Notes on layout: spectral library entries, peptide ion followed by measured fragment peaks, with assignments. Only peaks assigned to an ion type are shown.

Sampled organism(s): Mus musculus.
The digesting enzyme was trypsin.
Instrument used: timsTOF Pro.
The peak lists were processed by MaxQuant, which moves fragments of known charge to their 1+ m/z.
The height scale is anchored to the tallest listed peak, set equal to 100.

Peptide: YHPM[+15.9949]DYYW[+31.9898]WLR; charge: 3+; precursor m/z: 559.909
[288.200, 10] [y2]|[412.151, 6] [b6++]|[474.285, 41] [y3]|[660.246, 58] [b5]|[692.351, 100] [y4]|[752.319, 8] [b10++]
[795.317, 23] [a6]|[823.308, 66] [b6]|[855.419, 86] [y5]|[986.361, 8] [b7]|[1204.444, 28] [b8]
Chance of being right: 90%

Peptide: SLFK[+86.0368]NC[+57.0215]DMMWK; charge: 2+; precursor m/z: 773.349
[333.190, 5] [y2]|[348.192, 2] [b3]|[362.206, 2] [internal FK[+86.0368]]|[464.231, 4] [y3]|[476.249, 1] [internal FK[+86.0368]N]|[534.326, 2] [a4]
[544.308, 2] [b4-H2O]|[562.322, 8] [b4]|[595.269, 3] [y4]|[664.287, 1] [y9-H2O++]|[710.299, 4] [y5]|[870.329, 10] [y6]
[934.401, 1] [b7-NH3]|[951.424, 2] [b7]|[984.371, 28] [y7]|[1065.436, 1] [b8-NH3]|[1198.504, 20] [y8]|[1213.501, 2] [b9]
[1328.554, 3] [y9-NH3]|[1345.571, 55] [y9]|[1399.580, 1] [b10]|[1458.656, 3] [y10]|[1545.690, 100] [precursor]
Chance of being right: 90%

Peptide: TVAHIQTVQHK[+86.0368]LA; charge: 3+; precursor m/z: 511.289
[416.740, 5] [b8-H2O++]|[425.740, 9] [b8++]|[650.368, 6] [b6]|[657.366, 10] [y11-H2O++]|[665.360, 19] [b11++]|[682.386, 29] [y5]
[712.906, 5] [b12-H2O++]|[713.395, 10] [b12-NH3++]|[715.902, 4] [y12++]|[751.410, 4] [b7]|[850.464, 3] [b8]|[882.505, 9] [y7]
[1329.731, 20] [b11]|[1331.737, 58] [y11]|[1414.813, 88] [a12]|[1442.811, 22] [b12]|[1531.859, 100] [precursor]
Chance of being right: 90%

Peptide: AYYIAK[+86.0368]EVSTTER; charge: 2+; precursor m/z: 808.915
[398.172, 22] [b3]|[405.211, 5] [y3]|[483.259, 3] [a4]|[506.255, 7] [y4]|[511.254, 13] [b4]|[528.300, 2] [internal IAK[+86.0368]E]
[582.294, 11] [b5]|[593.292, 17] [y5]|[674.351, 2] [y6-H2O]|[773.394, 2] [y12++]|[796.426, 17] [b6]|[799.908, 4] [precursor-H2O++]
[821.401, 29] [y7]|[897.477, 2] [a7]|[925.463, 2] [b7]|[1024.534, 10] [b8]|[1035.535, 32] [y8]|[1093.571, 3] [b9-H2O]
[1094.552, 2] [b9-NH3]|[1106.571, 31] [y9]|[1111.571, 2] [b9]|[1194.617, 2] [b10-H2O]|[1219.650, 9] [y10]|[1220.658, 10] [y10 M+1]
[1382.721, 2] [y11]|[1616.822, 100] [precursor]
Chance of being right: 90%

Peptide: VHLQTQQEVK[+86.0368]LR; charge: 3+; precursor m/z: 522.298
[258.107, 3] [internal QE]|[288.203, 12] [y2]|[345.189, 20] [b6-H2O++]|[350.219, 7] [b3]|[409.215, 10] [b7-H2O++]|[478.273, 20] [b4]
[482.744, 9] [b8++]|[502.336, 74] [y3]|[561.311, 16] [b5-H2O]|[579.325, 12] [b5]|[601.402, 100] [y4]|[630.833, 3] [b10-NH3++]
[707.383, 76] [b6]|[713.424, 5] [y5-NH3]|[730.446, 98] [y5]|[835.443, 29] [b7]|[840.496, 18] [y6-H2O]|[858.503, 95] [y6]
[964.484, 25] [b8]|[1087.615, 23] [y8]|[1277.688, 32] [b10]|[1564.882, 60] [precursor]
Chance of being right: 90%